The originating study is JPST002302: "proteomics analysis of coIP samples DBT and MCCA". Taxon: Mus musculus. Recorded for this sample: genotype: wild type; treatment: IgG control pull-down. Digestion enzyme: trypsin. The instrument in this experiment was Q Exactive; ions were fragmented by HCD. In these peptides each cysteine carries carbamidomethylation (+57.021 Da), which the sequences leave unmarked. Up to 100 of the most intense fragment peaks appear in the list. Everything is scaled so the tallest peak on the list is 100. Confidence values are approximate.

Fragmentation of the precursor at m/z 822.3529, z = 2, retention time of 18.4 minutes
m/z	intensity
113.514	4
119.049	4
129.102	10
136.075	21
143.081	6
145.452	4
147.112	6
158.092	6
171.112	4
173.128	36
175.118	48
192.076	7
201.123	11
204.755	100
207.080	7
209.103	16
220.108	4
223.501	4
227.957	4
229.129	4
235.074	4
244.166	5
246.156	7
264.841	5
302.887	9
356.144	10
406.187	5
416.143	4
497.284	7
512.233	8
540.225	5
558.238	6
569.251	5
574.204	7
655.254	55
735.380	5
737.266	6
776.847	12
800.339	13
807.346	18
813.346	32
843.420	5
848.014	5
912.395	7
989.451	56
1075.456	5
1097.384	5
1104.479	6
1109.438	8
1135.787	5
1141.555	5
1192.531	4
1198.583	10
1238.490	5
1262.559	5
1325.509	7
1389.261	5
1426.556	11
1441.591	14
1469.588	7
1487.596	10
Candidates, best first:
* SLTSEDSAVYYCAR, carrying a sodium ion in place of a proton (+21.982 Da) at an undetermined site	90%
Measured neutral mass: 1642.691 Da
Explained peaks: y1 = 175.12 | y2 = 246.16 | y3 = 406.19 | y4 = 569.25 | y8 = 989.45 | y9 = 1104.48 | b2 = 201.12 | b5 = 540.23 | b6 = 655.25 | b9 = 912.40 | b10 = 1075.46 | b13 = 1469.59 | y1-NH3 = 158.09 | y2-NH3 = 229.13 | y11-NH3 = 1325.51 | y12-NH3 = 1426.56 | a2 = 173.13 | a5 = 512.23 | a13 = 1441.59 | prec-H2O^2 = 813.35 | int AV = 171.11 | imm Y = 136.08